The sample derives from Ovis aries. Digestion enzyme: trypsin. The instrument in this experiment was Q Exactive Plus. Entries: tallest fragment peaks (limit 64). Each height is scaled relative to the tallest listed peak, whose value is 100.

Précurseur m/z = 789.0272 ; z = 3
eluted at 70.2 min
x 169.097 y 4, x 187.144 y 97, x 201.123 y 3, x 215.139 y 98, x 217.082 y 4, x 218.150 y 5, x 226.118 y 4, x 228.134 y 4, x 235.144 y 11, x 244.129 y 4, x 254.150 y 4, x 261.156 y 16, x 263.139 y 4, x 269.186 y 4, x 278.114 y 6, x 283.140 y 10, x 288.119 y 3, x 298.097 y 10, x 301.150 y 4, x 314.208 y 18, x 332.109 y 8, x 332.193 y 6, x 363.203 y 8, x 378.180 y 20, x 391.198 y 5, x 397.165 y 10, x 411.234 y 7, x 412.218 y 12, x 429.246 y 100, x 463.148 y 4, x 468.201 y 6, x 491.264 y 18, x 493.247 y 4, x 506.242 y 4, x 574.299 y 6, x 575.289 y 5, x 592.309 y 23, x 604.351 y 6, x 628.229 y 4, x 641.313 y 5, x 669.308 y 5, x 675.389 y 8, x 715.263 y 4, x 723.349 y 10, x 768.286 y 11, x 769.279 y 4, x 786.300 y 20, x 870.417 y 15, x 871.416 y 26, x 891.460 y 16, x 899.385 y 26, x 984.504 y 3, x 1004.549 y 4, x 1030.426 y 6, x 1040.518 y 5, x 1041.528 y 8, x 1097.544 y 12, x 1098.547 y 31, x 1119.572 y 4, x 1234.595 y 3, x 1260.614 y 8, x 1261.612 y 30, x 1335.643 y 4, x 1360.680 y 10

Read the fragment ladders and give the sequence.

Charge 3+ and m/z 789.0272 put the neutral mass of the precursor at 2364.060 Da.

Reading the y ions from the C-terminus, with water plus a proton (19.018) as the start:
y2 218.150: +199.132 = a gap consistent with A + K
y3 378.180: +160.030 = C(+57.02)
y4 491.264: +113.084 = L/I
y5 604.351: +113.087 = L/I
y6 675.389: +71.038 = A
y8 891.460: +216.071 = a gap consistent with D + T, or E + S
y9 1004.549: +113.089 = L/I
y10 1119.572: +115.023 = D
y11 1234.595: +115.023 = D
y12 1335.643: +101.048 = T
From the last y ion up to MH+: 1029.42 = an unresolved gap

The b-ion series, read from the N-terminus, with a start of 1.007 (one proton):
b2 298.097: +297.090 = a gap consistent with C(+57.02) + H
b3 397.165: +99.068 = V
b4 468.201: +71.036 = A
b5 628.229: +160.028 = C(+57.02)
b6 715.263: +87.034 = S
b7 786.300: +71.037 = A
b8 899.385: +113.085 = L/I
b9 1030.426: +131.041 = M

Sequence with mass gaps: [297.090 Da]VAC[Carbamidomethyl]SALMTDDL[216.071 Da]ALLC[Carbamidomethyl][199.132 Da]. Leu and Ile weigh the same, so both are written L.

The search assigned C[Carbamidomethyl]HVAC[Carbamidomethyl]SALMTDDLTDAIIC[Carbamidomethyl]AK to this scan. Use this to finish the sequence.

C[Carbamidomethyl]H weighs 297.090, for the gap of 297.090.
TD weighs 216.075, for the gap of 216.071.
AK weighs 199.132, for the gap of 199.132.
The peptide's calculated mass is 2364.058 Da.

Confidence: 99%
Annotated peaks:
ion	m/z
b8	899.385
y3	378.180
b7	786.300
y4	491.264
y8	891.460
b7-H2O	768.286
b3	397.165
b2	298.097
internal TDD	332.109
y6	675.389
y5	604.351
b9	1030.426
b4	468.201
y2	218.150
y12	1335.643
b6	715.263
y10	1119.572
internal MTDD	463.148
y9	1004.549
b5	628.229
y11	1234.595
y2-NH3	201.123
internal TDA	288.119